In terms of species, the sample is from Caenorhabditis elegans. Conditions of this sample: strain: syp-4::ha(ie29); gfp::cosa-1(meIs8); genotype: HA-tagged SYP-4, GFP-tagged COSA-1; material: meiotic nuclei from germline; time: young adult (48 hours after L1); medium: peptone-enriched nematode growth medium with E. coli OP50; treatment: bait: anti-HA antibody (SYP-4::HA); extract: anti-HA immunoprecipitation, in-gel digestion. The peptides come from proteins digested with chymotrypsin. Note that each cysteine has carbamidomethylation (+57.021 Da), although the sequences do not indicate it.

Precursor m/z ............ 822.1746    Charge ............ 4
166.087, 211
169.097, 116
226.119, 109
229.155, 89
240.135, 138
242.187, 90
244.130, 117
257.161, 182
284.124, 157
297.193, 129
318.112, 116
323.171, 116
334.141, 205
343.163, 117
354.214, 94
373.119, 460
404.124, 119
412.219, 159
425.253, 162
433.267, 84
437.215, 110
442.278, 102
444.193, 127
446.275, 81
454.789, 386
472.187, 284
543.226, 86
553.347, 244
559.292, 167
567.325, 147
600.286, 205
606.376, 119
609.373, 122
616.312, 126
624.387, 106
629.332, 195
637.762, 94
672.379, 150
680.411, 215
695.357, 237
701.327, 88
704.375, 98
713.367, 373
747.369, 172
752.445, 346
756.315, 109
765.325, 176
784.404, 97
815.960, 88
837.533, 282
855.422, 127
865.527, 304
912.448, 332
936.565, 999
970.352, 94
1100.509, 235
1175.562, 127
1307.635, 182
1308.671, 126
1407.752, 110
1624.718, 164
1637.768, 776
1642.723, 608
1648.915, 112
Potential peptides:
1. KGAPAKAGAIAPCDVKLPPQNTGMGPEKTSFF: secure
Chemical formula: C146H233N39O43S2 | Precursor error: +0.2 ppm | Cleavages seen: 16 of 31 | Protein: Large ribosomal subunit protein uL10 (rplp-0, Q93572) | Location: 107-138 | Organism: Caenorhabditis elegans | Observed mass: 3284.669 Da | Order not fixed by the main ion series: K1-A3, G8-A9, P12-D14, K16-L17, P18-T22, G23-M24, P26-E27, K28-F31
Marked peaks: 166.087 is y1 | 629.332 is y5 | 855.422 is y7 | 912.448 is y8 | 1100.509 is y10 | 1637.768 is y15 | 1175.562 is y21(2+) | 257.161 is b3 | 354.214 is b4 | 425.253 is b5 | 553.347 is b6 | 624.387 is b7 | 752.445 is b9 | 865.527 is b10 | 433.267 is b10(2+) | 936.565 is b11 | 1308.671 is b14 | 1407.752 is b15 | 704.375 is b15(2+) | 1648.915 is b17 | 169.097 is b2-NH3 | 240.135 is b3-NH3 | 606.376 is b7-H2O | 815.960 is b17-H2O(2+) | 837.533 is a10 | 226.119 is internal-PQ | 242.187 is internal-KL | 284.124 is internal-GPE | 297.193 is internal-PAK | 323.171 is internal-PPQ | 373.119 is internal-PCD | 412.219 is internal-GPEK | 437.215 is internal-PPQN | 472.187 is internal-PCDV | 600.286 is internal-PCDVK | 713.367 is internal-PCDVKL